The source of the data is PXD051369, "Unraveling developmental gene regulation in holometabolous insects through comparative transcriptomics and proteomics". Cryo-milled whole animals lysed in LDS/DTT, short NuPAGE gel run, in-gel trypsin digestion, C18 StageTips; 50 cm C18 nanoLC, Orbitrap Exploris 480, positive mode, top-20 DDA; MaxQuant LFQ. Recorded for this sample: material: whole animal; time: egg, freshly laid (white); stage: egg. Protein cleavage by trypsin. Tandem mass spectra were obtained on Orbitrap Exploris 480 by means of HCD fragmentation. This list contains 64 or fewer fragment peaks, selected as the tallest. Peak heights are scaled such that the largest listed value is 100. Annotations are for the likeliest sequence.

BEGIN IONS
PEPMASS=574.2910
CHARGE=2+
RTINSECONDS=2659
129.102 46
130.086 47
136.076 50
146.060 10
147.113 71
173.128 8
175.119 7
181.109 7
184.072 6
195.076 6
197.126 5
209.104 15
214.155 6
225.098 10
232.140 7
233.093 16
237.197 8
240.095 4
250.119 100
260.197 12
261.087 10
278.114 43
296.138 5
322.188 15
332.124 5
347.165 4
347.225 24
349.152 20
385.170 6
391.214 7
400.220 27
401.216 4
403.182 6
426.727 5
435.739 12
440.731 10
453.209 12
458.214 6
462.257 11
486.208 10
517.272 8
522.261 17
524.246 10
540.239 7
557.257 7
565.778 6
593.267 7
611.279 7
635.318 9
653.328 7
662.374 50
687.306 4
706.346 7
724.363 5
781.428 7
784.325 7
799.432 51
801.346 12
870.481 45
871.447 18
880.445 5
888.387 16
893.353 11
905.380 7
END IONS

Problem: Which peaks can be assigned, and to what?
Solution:
147.113,y1 +K
260.197,y2 +I
462.257,y4 +DS
662.374,y6 +SL
799.432,y7 +H
400.220,y7(2+)
435.739,y8(2+) +A
517.272,y9(2+) +Y
278.114,b2 +NY
349.152,b3 +A
486.208,b4 +H
888.387,b8
129.102,y1-H2O
130.086,y1-NH3
781.428,y7-H2O
391.214,y7-H2O(2+)
261.087,b2-NH3
332.124,b3-NH3
784.325,b7-NH3
250.119,a2
458.214,a4
565.778,parent-NH3(2+)
181.109,internal AH-CO
209.104,internal AH
225.098,internal HS
296.138,internal AHS
403.182,internal SLDS
453.209,internal HSLD
136.076,imm Y

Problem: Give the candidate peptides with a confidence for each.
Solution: NYAHSLDSIK, 99%